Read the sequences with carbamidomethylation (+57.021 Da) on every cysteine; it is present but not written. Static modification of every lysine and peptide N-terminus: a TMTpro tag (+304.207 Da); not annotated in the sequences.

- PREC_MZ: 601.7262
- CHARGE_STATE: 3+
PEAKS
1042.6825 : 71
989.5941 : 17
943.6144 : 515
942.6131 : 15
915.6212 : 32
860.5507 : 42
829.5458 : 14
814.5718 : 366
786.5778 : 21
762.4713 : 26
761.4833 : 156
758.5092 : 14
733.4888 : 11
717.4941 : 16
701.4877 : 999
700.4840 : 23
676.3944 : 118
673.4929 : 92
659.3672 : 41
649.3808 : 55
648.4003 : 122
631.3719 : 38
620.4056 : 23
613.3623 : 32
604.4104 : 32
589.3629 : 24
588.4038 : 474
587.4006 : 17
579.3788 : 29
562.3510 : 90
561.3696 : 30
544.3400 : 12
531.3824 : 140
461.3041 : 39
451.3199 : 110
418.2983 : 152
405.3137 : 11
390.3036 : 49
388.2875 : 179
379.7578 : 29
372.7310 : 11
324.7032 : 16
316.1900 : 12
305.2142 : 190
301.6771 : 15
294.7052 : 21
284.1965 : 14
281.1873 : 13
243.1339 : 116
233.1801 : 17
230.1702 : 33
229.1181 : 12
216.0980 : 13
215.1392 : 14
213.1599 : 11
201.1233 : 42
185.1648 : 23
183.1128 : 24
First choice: LIGLLEVLS(-h2o)QK, probability 90%
Mods: dehydration on S9 | Elemental formula: C72[13C]14H149N15[15N]4O21 | Calculated mass: 1802.1527 Da | Precursor mass error: +2.3 ppm | Intensity explained: 83% | Cleavages seen: 10 of 10 | Protein: Filamin-C (FLNC, A0A9F5IMK9) | Measured neutral mass: 1802.157 Da
Peaks accounted for: 183.1128 = int LS(-h2o); 185.1648 = int VL-CO; 201.1233 = int EV-CO; 213.1599 = int VL; 215.1392 = int LE-CO; 229.1181 = int EV; 243.1339 = int LE; 284.1965 = int IGL; 305.2142 = intact tag; 316.1900 = y3-NH3²⁺; 324.7032 = y3²⁺; 372.7310 = y4-NH3²⁺; 390.3036 = a1; 418.2983 = b1; 451.3199 = y1; 531.3824 = b2; 561.3696 = y2-H2O; 562.3510 = y2-NH3; 579.3788 = y2; 588.4038 = b3; 631.3719 = y3-NH3; 648.4003 = y3; 673.4929 = a4; 701.4877 = b4; 761.4833 = y4; 786.5778 = a5; 814.5718 = b5; 860.5507 = y5; 915.6212 = a6; 943.6144 = b6; 989.5941 = y6; 1042.6825 = b7

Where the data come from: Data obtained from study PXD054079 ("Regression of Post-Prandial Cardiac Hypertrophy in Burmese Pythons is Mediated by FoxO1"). Sample organism: Python bivittatus. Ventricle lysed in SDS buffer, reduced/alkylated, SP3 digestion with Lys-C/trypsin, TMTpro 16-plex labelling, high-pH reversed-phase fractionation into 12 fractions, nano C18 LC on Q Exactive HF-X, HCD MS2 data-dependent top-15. Experimental condition: material: heart ventricle tissue; mixed: pooled feeding timepoints (TMT multiplex). For digestion, trypsin was used. Instrument: Q Exactive HF-X. Charge deconvolution was applied to those fragments whose charge was readable.